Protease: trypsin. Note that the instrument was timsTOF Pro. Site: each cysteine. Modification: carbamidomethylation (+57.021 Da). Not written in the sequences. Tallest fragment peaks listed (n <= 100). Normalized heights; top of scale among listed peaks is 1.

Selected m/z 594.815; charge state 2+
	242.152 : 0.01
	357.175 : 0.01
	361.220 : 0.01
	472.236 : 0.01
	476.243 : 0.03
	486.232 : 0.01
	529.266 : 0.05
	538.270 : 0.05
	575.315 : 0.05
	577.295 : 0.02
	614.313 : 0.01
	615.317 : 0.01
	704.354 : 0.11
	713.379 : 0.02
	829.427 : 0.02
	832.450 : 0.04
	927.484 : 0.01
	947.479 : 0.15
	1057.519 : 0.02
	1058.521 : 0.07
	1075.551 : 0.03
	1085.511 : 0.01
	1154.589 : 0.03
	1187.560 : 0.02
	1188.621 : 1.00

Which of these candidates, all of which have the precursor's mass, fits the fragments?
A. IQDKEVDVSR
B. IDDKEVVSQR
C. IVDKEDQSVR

Result: A, IQDKEVDVSR.

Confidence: very strong, 99%
Fragment annotation: {"1188.621": "parent", "947.479": "y8", "704.354": "y6", "1058.521": "y9-NH3", "529.266": "y9-H2O 2+", "538.270": "y9 2+", "575.315": "y5", "832.450": "y7", "476.243": "y4", "1075.551": "y9", "713.379": "b6", "1057.519": "y9-H2O", "927.484": "b8", "472.236": "int DKEV", "242.152": "b2", "357.175": "b3", "361.220": "y3", "614.313": "b5"}